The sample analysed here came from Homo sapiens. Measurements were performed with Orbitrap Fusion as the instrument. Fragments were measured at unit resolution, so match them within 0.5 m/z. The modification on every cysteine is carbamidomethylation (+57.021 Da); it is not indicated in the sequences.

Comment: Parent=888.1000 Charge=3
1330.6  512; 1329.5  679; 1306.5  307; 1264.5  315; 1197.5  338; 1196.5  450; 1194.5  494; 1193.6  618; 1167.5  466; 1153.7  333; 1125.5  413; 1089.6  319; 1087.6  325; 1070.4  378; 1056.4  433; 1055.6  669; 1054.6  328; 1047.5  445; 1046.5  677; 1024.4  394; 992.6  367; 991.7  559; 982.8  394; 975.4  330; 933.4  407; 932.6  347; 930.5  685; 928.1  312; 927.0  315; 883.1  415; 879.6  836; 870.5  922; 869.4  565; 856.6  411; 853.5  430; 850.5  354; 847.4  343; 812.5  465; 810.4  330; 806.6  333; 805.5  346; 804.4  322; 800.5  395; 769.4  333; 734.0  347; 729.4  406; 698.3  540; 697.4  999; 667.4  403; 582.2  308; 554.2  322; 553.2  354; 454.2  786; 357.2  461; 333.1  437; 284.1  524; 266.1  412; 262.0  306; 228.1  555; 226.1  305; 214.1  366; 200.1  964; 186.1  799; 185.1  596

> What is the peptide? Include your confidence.
NLEEGHSSTVAAHYNELQEVGLEK(+8)
Posterior probability: 0.99

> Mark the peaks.
200.1	a2
228.1	b2
284.1	y2
357.2	b3
454.2	y4
553.2	y5
667.4	b13^2
734.0	y12^2
769.4	y13^2 or y21^3
810.4	y7
870.5	b16^2
927.0	b17^2
1055.6	b19^2
1125.5	b11
1153.7	y21^2
1196.5	b12
1197.5	b12 13C
1329.5	y11
1330.6	y11 13C

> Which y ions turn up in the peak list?
y2, y4, y5, y7, y11, y12 and y21.

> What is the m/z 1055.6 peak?
The signal at m/z 1055.6 is annotated b19^2: the first 19 residues (NLEEGHSSTVAAHYNELQE), charge 2+.